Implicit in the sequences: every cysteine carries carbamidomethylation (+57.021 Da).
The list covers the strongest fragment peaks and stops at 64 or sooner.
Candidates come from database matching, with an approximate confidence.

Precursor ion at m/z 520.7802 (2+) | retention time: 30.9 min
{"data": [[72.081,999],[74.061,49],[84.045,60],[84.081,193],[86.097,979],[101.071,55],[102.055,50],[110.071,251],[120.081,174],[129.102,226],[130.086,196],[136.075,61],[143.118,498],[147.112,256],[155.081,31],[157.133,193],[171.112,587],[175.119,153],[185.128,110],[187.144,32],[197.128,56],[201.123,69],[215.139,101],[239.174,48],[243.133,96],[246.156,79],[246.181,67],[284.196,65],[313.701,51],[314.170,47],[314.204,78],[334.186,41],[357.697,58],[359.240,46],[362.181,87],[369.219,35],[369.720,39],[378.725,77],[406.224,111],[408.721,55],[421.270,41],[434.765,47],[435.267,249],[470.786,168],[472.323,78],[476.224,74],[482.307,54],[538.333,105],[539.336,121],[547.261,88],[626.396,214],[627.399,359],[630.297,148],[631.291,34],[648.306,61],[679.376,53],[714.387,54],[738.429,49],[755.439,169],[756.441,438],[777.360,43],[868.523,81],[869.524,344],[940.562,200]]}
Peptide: (pyro)-QLHNATFVK
Confidence: 0.99
Calculated monoisotopic mass: 1039.5451 Da
Intensity explained: 43%
Protein match: 60S ribosomal protein L7 (PTTT1_LOCUS23247, A0A8J9T5X0)
Precursor neutral mass: 1039.546 Da
Order not fixed by the main ion series: Q1-L2
Explained peaks:
- 72.081: immonium V
- 74.061: immonium T
- 84.045: a1+
- 84.081: immonium K-NH3
- 86.097: immonium L/I
- 101.071: immonium Q
- 110.071: immonium H
- 120.081: immonium F
- 129.102: y1-H2O+
- 130.086: y1-NH3+
- 147.112: y1+
- 197.128: a2+
- 246.181: y2+
- 334.186: a3+
- 362.181: b3+
- 408.721: y7++
- 476.224: b4+
- 547.261: b5+
- 630.297: b6-H2O+
- 648.306: b6+
- 679.376: y6+
- 777.360: b7-H2O+

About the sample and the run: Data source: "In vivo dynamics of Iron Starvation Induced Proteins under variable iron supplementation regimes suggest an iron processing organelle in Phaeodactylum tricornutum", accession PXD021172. The material is from Phaeodactylum tricornutum. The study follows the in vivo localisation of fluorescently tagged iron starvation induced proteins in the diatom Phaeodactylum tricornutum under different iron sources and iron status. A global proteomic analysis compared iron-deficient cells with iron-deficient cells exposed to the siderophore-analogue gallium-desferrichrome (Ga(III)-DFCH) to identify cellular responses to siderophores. Sample conditions: material: cells. Enzymatic digestion was performed using trypsin. Acquisition was done on Q Exactive Plus.